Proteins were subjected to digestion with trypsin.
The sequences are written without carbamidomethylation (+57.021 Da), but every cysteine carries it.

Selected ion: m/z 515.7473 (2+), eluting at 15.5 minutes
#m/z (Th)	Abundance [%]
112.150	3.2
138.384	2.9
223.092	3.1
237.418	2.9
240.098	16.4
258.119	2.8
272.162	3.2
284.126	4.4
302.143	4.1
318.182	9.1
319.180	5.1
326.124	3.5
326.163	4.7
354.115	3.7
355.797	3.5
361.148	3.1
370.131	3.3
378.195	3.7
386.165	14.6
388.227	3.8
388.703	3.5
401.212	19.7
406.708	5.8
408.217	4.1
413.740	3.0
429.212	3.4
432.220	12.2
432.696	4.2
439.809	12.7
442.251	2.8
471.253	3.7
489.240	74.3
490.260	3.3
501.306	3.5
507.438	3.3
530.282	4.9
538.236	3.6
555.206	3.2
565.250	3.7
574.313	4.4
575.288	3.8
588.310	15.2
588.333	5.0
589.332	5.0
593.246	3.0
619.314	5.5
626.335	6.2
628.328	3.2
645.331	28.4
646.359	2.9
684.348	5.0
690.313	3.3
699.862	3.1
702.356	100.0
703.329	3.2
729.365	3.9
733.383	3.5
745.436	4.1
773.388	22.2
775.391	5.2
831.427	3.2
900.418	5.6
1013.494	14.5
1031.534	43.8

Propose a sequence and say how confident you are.
[Acetyl]-ASGAGGVGGGGGGK, 99%

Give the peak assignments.
y6	432.220
y7	489.240
y8	588.310
y9	645.331
y10	702.356
y11	773.388
b5	386.165
y13-NH3	900.418
b3-H2O	240.098